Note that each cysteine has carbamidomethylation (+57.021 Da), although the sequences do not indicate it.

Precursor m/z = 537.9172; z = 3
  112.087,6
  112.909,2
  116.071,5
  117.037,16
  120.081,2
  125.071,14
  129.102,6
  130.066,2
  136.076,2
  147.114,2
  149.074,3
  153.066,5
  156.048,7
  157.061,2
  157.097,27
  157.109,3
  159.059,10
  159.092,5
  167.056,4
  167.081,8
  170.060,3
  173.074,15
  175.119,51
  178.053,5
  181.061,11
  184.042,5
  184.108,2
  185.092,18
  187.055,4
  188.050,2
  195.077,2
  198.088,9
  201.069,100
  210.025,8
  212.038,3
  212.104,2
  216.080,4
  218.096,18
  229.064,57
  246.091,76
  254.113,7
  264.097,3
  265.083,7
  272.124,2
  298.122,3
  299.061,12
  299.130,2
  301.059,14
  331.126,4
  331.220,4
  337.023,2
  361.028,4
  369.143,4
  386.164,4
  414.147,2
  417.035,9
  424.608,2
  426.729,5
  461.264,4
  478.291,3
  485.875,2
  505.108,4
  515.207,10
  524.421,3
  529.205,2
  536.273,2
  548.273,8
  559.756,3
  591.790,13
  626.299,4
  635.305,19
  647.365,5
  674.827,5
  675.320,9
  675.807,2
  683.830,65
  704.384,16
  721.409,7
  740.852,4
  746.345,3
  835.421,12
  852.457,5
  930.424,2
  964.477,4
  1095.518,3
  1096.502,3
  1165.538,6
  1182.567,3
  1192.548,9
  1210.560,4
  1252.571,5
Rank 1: MNPSSNEMGSVFRR
Match confidence: secure
Modifications: none
Calculated monoisotopic mass: 1610.7293 Da
Precursor mass error: +0.3 ppm
Matched intensity: 58%
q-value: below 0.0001
Protein: Uncharacterized protein (LtaPh_2214500, A0A640KHV4)
Protein positions: 415-428
Organism: Leishmania tarentolae
Neutral mass: 1610.730 Da
Order taken from the database: N6-E7, G9-V11
Ions assigned:
ion	m/z
b2	246.091
y12^2	683.830
b2-17	229.064
y1	175.119
int PS-28	157.097
y11^2	635.305
a2	218.096
int PS	185.092
y6-17	704.384
y10^2	591.790
y7-17	835.421
int PSSNE	515.207
y12-17^2	675.320
y9^2	548.273
int PS-18	167.081
y6	721.409
int PSS-18	254.113
y10-17	1165.538
imm R-17	112.087
y12-18^2	674.827
y5-17	647.365
y7^2	426.729
y7	852.457
y11-17	1252.571
y3-17	461.264
y13^2	740.852
int NPSS	386.164
y11-18^2	626.299
int SNE	331.126
y8-17	964.477
y2	331.220
y1-18	157.109
y3	478.291
y10	1182.567
imm F	120.081
int NP	212.104
int NP-28	184.108
int PSS	272.124

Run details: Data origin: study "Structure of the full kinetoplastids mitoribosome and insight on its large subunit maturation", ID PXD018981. Organisms in this study: Leishmania tarentolae and Trypanosoma cruzi cruzi. Enzyme: trypsin. The instrument was Q Exactive, and the fragmentation method was HCD.